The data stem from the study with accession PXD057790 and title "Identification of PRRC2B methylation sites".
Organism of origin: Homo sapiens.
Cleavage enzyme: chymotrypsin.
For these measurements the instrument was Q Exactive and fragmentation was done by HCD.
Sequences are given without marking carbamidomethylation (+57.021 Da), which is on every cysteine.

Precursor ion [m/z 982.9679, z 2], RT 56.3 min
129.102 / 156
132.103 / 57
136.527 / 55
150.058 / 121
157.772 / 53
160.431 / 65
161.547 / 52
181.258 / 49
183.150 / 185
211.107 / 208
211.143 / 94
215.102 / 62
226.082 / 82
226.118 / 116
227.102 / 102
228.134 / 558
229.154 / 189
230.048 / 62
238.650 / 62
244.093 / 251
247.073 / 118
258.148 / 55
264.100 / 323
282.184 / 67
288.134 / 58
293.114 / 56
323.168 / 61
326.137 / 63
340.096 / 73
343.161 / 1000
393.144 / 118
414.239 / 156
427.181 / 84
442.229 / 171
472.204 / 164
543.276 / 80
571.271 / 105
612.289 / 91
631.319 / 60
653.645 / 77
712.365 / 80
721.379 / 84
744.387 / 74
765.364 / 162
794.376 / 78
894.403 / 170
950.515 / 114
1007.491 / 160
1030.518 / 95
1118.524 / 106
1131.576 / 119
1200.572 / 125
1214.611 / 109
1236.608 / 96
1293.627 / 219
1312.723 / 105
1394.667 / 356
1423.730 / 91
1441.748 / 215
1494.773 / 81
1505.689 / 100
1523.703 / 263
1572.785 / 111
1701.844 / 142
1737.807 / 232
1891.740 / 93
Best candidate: VQDVETGTQLEKLMENM
Reliability: 99%
Competing matches: none found
Mods: none
Monoisotopic mass: 1963.9231 Da
Precursor mass error: -0.9 ppm
Share of listed intensity explained: 66%
Backbone bonds with an ion: 13 of 16
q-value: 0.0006
Protein: Staphylococcal nuclease domain-containing protein 1 (SND1, Q7KZF4)
Protein positions: 698-714
Neutral mass: 1963.921 Da
Order not fixed by the main ion series: V1-Q2, T8-Q9, K12-L13
Fragment annotation:
* 150.058 = y1
* 264.100 = y2
* 393.144 = y3
* 765.364 = y6
* 894.403 = y7
* 1007.491 = y8
* 1236.608 = y10
* 1293.627 = y11
* 1394.667 = y12
* 1523.703 = y13
* 1737.807 = y15
* 228.134 = b2
* 343.161 = b3
* 442.229 = b4
* 571.271 = b5
* 1200.572 = b11
* 1441.748 = b13
* 721.379 = b13++
* 1572.785 = b14
* 1701.844 = b15
* 247.073 = y2-NH3
* 1118.524 = y9-NH3
* 1505.689 = y13-H2O
* 211.107 = b2-NH3
* 326.137 = b3-NH3
* 1423.730 = b13-H2O
* 712.365 = b13-H2O++
* 543.276 = a5
* 215.102 = int(DV)
* 244.093 = int(QD)
* 472.204 = int(QDVE)